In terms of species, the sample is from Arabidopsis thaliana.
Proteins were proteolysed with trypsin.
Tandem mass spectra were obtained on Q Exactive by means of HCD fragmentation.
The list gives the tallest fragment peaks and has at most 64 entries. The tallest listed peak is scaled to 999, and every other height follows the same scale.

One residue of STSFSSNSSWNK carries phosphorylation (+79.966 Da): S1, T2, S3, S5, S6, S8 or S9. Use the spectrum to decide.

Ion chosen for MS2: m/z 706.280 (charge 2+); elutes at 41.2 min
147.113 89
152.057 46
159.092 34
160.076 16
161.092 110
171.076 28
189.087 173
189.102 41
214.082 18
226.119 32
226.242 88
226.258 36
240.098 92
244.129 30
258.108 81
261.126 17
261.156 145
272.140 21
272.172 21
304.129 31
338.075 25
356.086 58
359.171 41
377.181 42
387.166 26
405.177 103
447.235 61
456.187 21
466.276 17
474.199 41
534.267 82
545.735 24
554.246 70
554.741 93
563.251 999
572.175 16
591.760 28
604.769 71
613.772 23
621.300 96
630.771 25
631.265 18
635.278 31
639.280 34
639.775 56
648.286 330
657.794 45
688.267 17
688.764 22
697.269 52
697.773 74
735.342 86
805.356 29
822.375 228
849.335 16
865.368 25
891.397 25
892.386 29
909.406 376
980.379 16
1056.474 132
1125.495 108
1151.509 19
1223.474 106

The site that agrees with b2 at 189.087 and y10 at 1223.474 is S3 and not T2. Agreement with b2 at 189.087 and y10 at 1223.474 is found for S3 but not for S1. Placement on S3 fits b3 at 356.086, y8 at 909.406 and y9 at 1056.474; placement on S5 does not. S3 is the site: STS[+79.9663]FSSNSSWNK.

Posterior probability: 99%
Peak assignments: 147.11 = y1 | 261.16 = y2 | 447.24 = y3 | 534.27 = y4 | 621.30 = y5 | 735.34 = y6 | 822.38 = y7 | 909.41 = y8 | 1056.47 = y9 | 1223.47 = y10 | 189.09 = b2 | 356.09 = b3 | 244.13 = y2-NH3 | 359.17 = y6-H2O^2 | 805.36 = y7-NH3 | 891.40 = y8-H2O | 892.39 = y8-NH3 | 1125.50 = y10-H3PO4 | 563.25 = y10-H3PO4^2 | 613.77 = y11-H3PO4^2 | 171.08 = b2-H2O | 258.11 = b3-H3PO4 | 338.08 = b3-H2O | 405.18 = b4-H3PO4 | 572.18 = b5-H2O | 161.09 = a2 | 697.27 = prec-H2O^2 | 697.77 = prec-NH3^2 | 159.09 = W immonium